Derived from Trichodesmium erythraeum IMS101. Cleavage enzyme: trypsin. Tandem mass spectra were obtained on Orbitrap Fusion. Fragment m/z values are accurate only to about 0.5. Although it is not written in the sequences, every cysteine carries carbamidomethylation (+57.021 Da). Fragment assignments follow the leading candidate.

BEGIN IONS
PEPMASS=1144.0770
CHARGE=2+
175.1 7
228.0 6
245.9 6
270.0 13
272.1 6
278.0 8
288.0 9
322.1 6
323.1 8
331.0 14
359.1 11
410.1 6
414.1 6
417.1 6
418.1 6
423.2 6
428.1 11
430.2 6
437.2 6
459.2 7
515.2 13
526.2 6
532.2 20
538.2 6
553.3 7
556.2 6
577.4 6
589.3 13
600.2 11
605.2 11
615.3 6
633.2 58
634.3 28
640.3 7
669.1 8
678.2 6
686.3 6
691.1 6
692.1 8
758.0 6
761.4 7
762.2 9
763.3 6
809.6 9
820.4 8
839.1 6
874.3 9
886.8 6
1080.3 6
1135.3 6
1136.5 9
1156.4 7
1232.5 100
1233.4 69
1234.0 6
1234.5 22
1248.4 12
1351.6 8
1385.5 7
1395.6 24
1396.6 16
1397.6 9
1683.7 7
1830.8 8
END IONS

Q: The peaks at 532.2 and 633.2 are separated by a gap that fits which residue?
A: The step is 101.0; threonine (T) has residue mass 101.0 and matches it.

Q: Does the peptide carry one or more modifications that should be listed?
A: Modifications to report: none.

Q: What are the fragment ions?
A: 175.1 y1, 322.1 y2, 532.2 y4, 633.2 y5, 1232.5 y11, 1395.6 y12, 245.9 b3, 359.1 b4, 605.2 b6, 417.1 y3-H2O, 418.1 y3-NH3, 515.2 y4-NH3, 615.3 y5-H2O, 228.0 b3-H2O, 761.4 b8-H2O, 762.2 b8-NH3, 874.3 b9-H2O, 1351.6 b13-H2O, 331.0 a4, 430.2 a5, 577.4 a6, 634.3 y5 isotope, 763.3 b8-NH3 isotope, 1233.4 y11 isotope, 1396.6 y12 isotope

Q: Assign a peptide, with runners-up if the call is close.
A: STGIVFSSLYPGCVADTPLFR (0.99)

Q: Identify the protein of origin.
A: Protochlorophyllide reductase (Tery_0109, Q11A66), residues 215 to 235.